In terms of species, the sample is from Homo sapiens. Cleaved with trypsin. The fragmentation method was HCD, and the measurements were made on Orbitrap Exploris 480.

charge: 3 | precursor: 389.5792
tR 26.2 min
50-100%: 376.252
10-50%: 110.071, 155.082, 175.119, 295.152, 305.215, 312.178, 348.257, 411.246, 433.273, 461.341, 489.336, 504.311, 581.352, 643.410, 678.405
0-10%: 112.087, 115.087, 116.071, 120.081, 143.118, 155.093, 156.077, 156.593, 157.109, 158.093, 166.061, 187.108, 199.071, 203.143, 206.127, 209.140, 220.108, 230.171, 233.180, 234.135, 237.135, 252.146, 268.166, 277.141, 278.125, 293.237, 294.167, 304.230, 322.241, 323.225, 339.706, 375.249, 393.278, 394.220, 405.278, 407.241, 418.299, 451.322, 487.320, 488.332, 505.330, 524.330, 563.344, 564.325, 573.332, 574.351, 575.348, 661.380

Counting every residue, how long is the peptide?
8 residues.

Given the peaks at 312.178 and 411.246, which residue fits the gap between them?
Spacing 99.068 -> valine (V), residue mass 99.068.

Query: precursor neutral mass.
1165.716 Da. Working: subtract the proton mass 1.00728 from the m/z, then multiply by 3.

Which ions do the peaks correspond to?
110.071	imm H
112.087	imm R-17
155.082	internal PG
156.593	y2^2
157.109	y1-18
158.093	y1-17
175.119	y1
206.127	y3^2
209.140	internal VH-28
237.135	internal VH
268.166	internal LPG
294.167	y2-18
295.152	y2-17
305.215	whole tag
312.178	y2
339.706	y6^2
348.257	a1
376.252	b1
394.220	y3-17
407.241	internal GIVH
411.246	y3
461.341	a2
489.336	b2
524.330	y4
564.325	y5-17
581.352	y5
643.410	b4
661.380	y6-17
678.405	y6

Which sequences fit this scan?
(tmtpro)-ALPGIVHR, confident

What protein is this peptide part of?
RNA-splicing ligase RtcB homolog (RTCB, Q9Y3I0), residues 74 to 81.

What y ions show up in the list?
y1, y2, y3, y4, y5 and y6.